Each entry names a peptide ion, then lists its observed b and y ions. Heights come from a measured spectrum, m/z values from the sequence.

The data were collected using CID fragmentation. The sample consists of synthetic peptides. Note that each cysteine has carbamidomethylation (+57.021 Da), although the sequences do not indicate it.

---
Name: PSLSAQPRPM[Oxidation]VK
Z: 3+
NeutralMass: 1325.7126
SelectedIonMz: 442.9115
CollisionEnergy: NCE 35
peakList:
- [147.113, 2, "y1"]
- [185.092, 9, "b2"]
- [197.112, 1, "y3++"]
- [246.181, 5, "y2"]
- [298.176, 2, "b3"]
- [372.215, 3, "y6++"]
- [385.208, 3, "b4"]
- [393.217, 1, "y3"]
- [419.233, 2, "b8++"]
- [456.245, 1, "b5"]
- [471.763, 10, "y8++"]
- [490.269, 2, "y4"]
- [515.279, 36, "y9++"]
- [541.277, 3, "b10++"]
- [571.821, 84, "y10++"]
- [584.304, 4, "b6"]
- [590.811, 6, "b11++"]
- [615.337, 100, "y11++"]
- [646.370, 1, "y5"]
- [681.357, 1, "b7"]
- [743.423, 6, "y6"]
- [837.458, 1, "b8"]
- [871.482, 1, "y7"]
- [934.510, 1, "b9"]
- [942.519, 1, "y8"]
- [1029.551, 1, "y9"]
- [1081.546, 1, "b10"]

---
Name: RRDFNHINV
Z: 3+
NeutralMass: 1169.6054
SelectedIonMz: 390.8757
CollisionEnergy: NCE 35
peakList:
- [118.086, 3, "y1"]
- [157.108, 1, "b2++"]
- [214.622, 11, "b3++"]
- [232.129, 26, "y2"]
- [288.156, 1, "b4++"]
- [313.210, 4, "b2"]
- [345.178, 8, "b5++"]
- [345.213, 8, "y3"]
- [372.195, 1, "y6++"]
- [413.707, 73, "b6++"]
- [428.236, 2, "b3"]
- [470.249, 100, "b7++"]
- [482.272, 1, "y4"]
- [507.759, 1, "y8++"]
- [527.271, 56, "b8++"]
- [575.305, 1, "b4"]
- [596.315, 1, "y5"]
- [689.348, 1, "b5"]
- [743.383, 1, "y6"]
- [826.407, 1, "b6"]

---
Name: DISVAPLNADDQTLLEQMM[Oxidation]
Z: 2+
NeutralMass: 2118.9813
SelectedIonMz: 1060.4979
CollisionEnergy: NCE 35
peakList:
- [297.094, 3, "y2"]
- [316.150, 1, "b3"]
- [415.219, 7, "b4"]
- [425.152, 15, "y3"]
- [486.256, 28, "b5"]
- [554.195, 23, "y4"]
- [583.309, 5, "b6"]
- [667.279, 58, "y5"]
- [696.393, 20, "b7"]
- [780.363, 21, "y6"]
- [810.436, 10, "b8"]
- [881.411, 39, "y7"]
- [881.473, 39, "b9"]
- [996.500, 28, "b10"]
- [1009.469, 9, "y8"]
- [1111.527, 7, "b11"]
- [1124.496, 12, "y9"]
- [1239.523, 38, "y10"]
- [1239.585, 38, "b12"]
- [1310.560, 15, "y11"]
- [1340.633, 19, "b13"]
- [1424.603, 24, "y12"]
- [1453.717, 54, "b14"]
- [1537.687, 2, "y13"]
- [1566.801, 44, "b15"]
- [1634.740, 100, "y14"]
- [1695.844, 33, "b16"]
- [1705.777, 43, "y15"]
- [1804.846, 1, "y16"]
- [1823.902, 18, "b17"]
- [1954.943, 4, "b18"]

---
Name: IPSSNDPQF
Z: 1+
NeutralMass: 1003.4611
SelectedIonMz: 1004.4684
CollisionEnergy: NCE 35
peakList:
- [294.145, 1, "y2"]
- [298.176, 1, "b3"]
- [385.208, 1, "b4"]
- [391.198, 16, "y3"]
- [499.251, 3, "b5"]
- [506.225, 2, "y4"]
- [614.278, 100, "b6"]
- [620.267, 2, "y5"]
- [707.299, 3, "y6"]
- [711.331, 1, "b7"]
- [794.332, 3, "y7"]
- [839.389, 18, "b8"]
- [891.384, 14, "y8"]

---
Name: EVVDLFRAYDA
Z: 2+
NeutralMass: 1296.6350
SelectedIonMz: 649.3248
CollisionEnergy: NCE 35
peakList:
- [205.082, 20, "y2"]
- [229.118, 10, "b2"]
- [298.145, 1, "y5++"]
- [328.187, 9, "b3"]
- [368.145, 12, "y3"]
- [428.222, 1, "y7++"]
- [439.182, 12, "y4"]
- [443.214, 6, "b4"]
- [465.756, 2, "b8++"]
- [485.735, 1, "y8++"]
- [535.269, 15, "y9++"]
- [547.287, 17, "b9++"]
- [556.298, 22, "b5"]
- [584.803, 1, "y10++"]
- [595.283, 56, "y5"]
- [604.801, 100, "b10++"]
- [703.366, 14, "b6"]
- [742.352, 70, "y6"]
- [855.436, 14, "y7"]
- [859.467, 25, "b7"]
- [930.504, 26, "b8"]
- [970.463, 38, "y8"]
- [1069.531, 26, "y9"]
- [1093.568, 55, "b9"]
- [1168.600, 1, "y10"]
- [1208.595, 1, "b10"]

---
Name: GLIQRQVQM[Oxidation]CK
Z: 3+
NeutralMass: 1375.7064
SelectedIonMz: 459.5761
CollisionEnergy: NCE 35
peakList:
- [147.113, 1, "y1"]
- [154.075, 1, "y2++"]
- [171.113, 5, "b2"]
- [227.593, 1, "y3++"]
- [284.197, 5, "b3"]
- [291.622, 1, "y4++"]
- [307.143, 1, "y2"]
- [341.157, 2, "y5++"]
- [348.711, 2, "b6++"]
- [398.245, 12, "b7++"]
- [405.186, 1, "y6++"]
- [412.255, 1, "b4"]
- [454.179, 2, "y3"]
- [462.275, 1, "b8++"]
- [483.236, 15, "y7++"]
- [535.792, 1, "b9++"]
- [547.266, 36, "y8++"]
- [568.357, 1, "b5"]
- [582.237, 12, "y4"]
- [603.808, 100, "y9++"]
- [615.808, 1, "b10++"]
- [660.350, 1, "y10++"]
- [681.306, 2, "y5"]
- [696.415, 1, "b6"]
- [795.484, 1, "b7"]
- [809.364, 1, "y6"]
- [965.466, 1, "y7"]
- [1070.578, 1, "b9"]

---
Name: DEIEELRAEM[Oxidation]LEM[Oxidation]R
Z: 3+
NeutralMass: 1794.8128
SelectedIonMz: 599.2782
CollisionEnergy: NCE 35
peakList:
- [175.119, 1, "y1"]
- [226.102, 1, "y3++"]
- [245.077, 20, "b2"]
- [282.644, 1, "y4++"]
- [322.154, 2, "y2"]
- [356.162, 1, "y5++"]
- [358.161, 8, "b3"]
- [420.683, 1, "y6++"]
- [443.219, 3, "b7++"]
- [451.197, 3, "y3"]
- [456.202, 1, "y7++"]
- [478.738, 1, "b8++"]
- [487.203, 4, "b4"]
- [534.252, 16, "y8++"]
- [543.259, 5, "b9++"]
- [564.281, 5, "y4"]
- [590.794, 15, "y9++"]
- [616.246, 5, "b5"]
- [616.777, 5, "b10++"]
- [655.316, 25, "y10++"]
- [673.319, 2, "b11++"]
- [711.316, 10, "y5"]
- [719.837, 53, "y11++"]
- [729.330, 4, "b6"]
- [737.840, 2, "b12++"]
- [776.379, 100, "y12++"]
- [811.358, 1, "b13++"]
- [840.359, 1, "y6"]
- [885.431, 1, "b7"]
- [911.396, 2, "y7"]
- [956.468, 1, "b8"]
- [1067.497, 1, "y8"]
- [1085.511, 1, "b9"]
- [1232.546, 1, "b10"]
- [1345.630, 1, "b11"]

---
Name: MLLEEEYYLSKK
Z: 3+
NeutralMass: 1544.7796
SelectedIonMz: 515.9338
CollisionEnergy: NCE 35
peakList:
- [147.113, 1, "y1"]
- [238.166, 1, "y4++"]
- [245.132, 12, "b2"]
- [275.208, 1, "y2"]
- [319.697, 1, "y5++"]
- [358.216, 2, "b3"]
- [362.240, 1, "y3"]
- [401.229, 3, "y6++"]
- [465.750, 1, "y7++"]
- [475.324, 1, "y4"]
- [487.258, 1, "b4"]
- [530.271, 2, "y8++"]
- [594.793, 14, "y9++"]
- [616.301, 1, "b5"]
- [638.387, 1, "y5"]
- [651.335, 100, "y10++"]
- [700.344, 1, "b11++"]
- [707.877, 71, "y11++"]
- [745.344, 1, "b6"]
- [801.451, 1, "y6"]
- [908.407, 1, "b7"]
- [930.493, 1, "y7"]
- [1059.536, 1, "y8"]
- [1071.470, 1, "b8"]
- [1184.554, 1, "b9"]
- [1188.578, 1, "y9"]
- [1271.586, 1, "b10"]

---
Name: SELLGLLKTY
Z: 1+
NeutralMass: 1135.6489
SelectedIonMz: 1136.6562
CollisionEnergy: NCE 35
peakList:
- [330.166, 1, "b3"]
- [411.224, 6, "y3"]
- [443.250, 2, "b4"]
- [500.271, 6, "b5"]
- [524.308, 9, "y4"]
- [613.356, 27, "b6"]
- [637.392, 2, "y5"]
- [694.413, 9, "y6"]
- [726.440, 31, "b7"]
- [807.497, 6, "y7"]
- [854.535, 7, "b8"]
- [920.582, 16, "y8"]
- [955.582, 100, "b9"]
- [1049.624, 1, "y9"]

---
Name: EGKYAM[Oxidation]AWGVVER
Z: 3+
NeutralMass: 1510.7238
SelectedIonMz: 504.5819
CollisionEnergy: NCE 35
peakList:
- [158.087, 3, "b3++"]
- [175.119, 16, "y1"]
- [187.071, 9, "b2"]
- [202.119, 6, "y3++"]
- [251.653, 7, "y4++"]
- [275.137, 5, "b5++"]
- [280.164, 11, "y5++"]
- [304.162, 13, "y2"]
- [315.166, 3, "b3"]
- [373.203, 23, "y6++"]
- [384.173, 7, "b7++"]
- [403.230, 52, "y3"]
- [408.722, 15, "y7++"]
- [477.213, 54, "b8++"]
- [478.230, 11, "b4"]
- [482.239, 40, "y8++"]
- [502.298, 1, "y4"]
- [517.758, 6, "y9++"]
- [549.267, 5, "b5"]
- [555.258, 13, "b10++"]
- [559.320, 100, "y5"]
- [599.290, 3, "y10++"]
- [663.337, 3, "y11++"]
- [669.313, 12, "b12++"]
- [691.848, 6, "y12++"]
- [696.302, 3, "b6"]
- [745.399, 21, "y6"]
- [767.339, 7, "b7"]
- [816.436, 6, "y7"]
- [953.419, 1, "b8"]
- [1034.509, 1, "y9"]

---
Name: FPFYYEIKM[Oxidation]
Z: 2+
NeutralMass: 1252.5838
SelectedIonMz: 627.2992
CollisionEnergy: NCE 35
peakList:
- [245.128, 15, "b2"]
- [294.148, 15, "y2"]
- [350.173, 1, "y5++"]
- [392.197, 15, "b3"]
- [407.232, 32, "y3"]
- [431.704, 1, "y6++"]
- [505.239, 15, "y7++"]
- [536.275, 12, "y4"]
- [544.776, 4, "b8++"]
- [553.765, 100, "y8++"]
- [555.260, 16, "b4"]
- [699.338, 64, "y5"]
- [718.324, 9, "b5"]
- [847.366, 29, "b6"]
- [862.401, 47, "y6"]
- [960.450, 33, "b7"]
- [1009.470, 46, "y7"]
- [1088.545, 35, "b8"]
- [1106.523, 8, "y8"]